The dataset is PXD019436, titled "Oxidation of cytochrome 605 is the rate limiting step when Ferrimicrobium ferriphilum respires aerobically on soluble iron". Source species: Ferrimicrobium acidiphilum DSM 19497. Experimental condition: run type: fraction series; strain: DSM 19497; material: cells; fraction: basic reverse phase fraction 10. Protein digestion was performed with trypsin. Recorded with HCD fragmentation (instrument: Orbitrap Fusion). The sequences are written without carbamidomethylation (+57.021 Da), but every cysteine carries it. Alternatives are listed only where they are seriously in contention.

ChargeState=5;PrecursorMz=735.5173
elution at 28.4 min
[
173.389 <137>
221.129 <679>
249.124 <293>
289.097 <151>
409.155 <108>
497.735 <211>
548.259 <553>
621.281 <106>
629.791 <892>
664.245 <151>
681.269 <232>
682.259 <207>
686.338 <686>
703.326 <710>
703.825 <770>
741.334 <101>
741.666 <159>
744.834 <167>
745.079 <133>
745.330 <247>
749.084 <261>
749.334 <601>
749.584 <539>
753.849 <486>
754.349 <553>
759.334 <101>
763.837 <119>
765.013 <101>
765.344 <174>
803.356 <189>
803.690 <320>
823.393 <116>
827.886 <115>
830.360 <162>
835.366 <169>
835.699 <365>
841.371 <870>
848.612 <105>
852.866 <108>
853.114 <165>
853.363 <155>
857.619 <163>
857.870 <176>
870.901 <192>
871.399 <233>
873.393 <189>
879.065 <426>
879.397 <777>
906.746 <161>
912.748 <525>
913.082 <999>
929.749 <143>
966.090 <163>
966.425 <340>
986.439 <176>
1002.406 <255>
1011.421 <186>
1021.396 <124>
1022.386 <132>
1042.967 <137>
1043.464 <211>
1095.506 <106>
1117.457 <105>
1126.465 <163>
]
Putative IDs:
- TFCQSGPCTIN[+0.9840]NAHNTESFTFYTGNHPHNYR - 0.25
- TFCQSGPCTINN[+0.9840]AHNTESFTFYTGNHPHNYR - 0.25
- TFCQSGPCTINNAHN[+0.9840]TESFTFYTGNHPHNYR - 0.15
- TFCQ[+0.9840]SGPCTINNAHNTESFTFYTGNHPHNYR - 0.15
Same sequence; the site is what is uncertain.
Peaks accounted for (first sequence): a2 at 221.129, b2 at 249.124, int(CQ) at 289.097, b3 at 409.155, y8++ at 497.735, y9++ at 548.259, y10-NH3++ at 621.281, y10++ at 629.791, b6-NH3 at 664.245, b6 at 681.269, y5 at 686.338, y11++ at 703.326, y11++ 13C at 703.825, y18+++ at 741.334, y18+++ 13C at 741.666, y12-NH3++ at 745.330, y12++ at 753.849, y12++ 13C at 754.349, y19+++ at 765.013, y19+++ 13C at 765.344, y6 at 823.393, y21+++ at 841.371, y14++ at 870.901, y14++ 13C at 871.399, y22+++ at 879.065, y22+++ 13C at 879.397, y23+++ at 912.748, y23+++ 13C at 913.082, y24+++ at 966.090, y24+++ 13C at 966.425, b18-NH3++ at 1002.406, b9-H2O at 1021.396, y17++ at 1042.967, y17++ 13C at 1043.464, y9 at 1095.506, b20-NH3++ at 1126.465